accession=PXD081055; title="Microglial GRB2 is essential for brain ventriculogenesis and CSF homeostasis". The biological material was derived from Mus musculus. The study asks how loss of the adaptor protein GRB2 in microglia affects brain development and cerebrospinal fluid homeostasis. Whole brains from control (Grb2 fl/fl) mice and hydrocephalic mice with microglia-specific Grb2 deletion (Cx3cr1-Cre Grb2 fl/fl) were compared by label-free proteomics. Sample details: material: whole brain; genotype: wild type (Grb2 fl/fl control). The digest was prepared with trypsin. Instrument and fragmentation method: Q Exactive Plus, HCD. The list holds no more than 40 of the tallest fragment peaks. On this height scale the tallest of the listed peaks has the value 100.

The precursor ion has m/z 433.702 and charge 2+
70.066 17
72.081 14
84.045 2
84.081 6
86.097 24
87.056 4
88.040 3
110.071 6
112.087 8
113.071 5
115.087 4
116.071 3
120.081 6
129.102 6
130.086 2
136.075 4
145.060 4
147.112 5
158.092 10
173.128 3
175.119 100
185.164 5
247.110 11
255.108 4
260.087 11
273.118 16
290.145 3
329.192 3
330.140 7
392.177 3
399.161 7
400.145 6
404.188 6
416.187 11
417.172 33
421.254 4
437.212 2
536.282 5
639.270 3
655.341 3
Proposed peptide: NSEDFVR
Estimated confidence: 70%
Competing matches: LNSDFDR, probability 10%
Annotation, taking the likeliest candidate: 72.081: imm(V), 84.045: imm(E-H2O), 87.056: a1+, 88.040: imm(D), 112.087: imm(R-NH3), 120.081: imm(F), 158.092: y1-NH3+, 175.119: y1+, 421.254: y3+, 536.282: y4+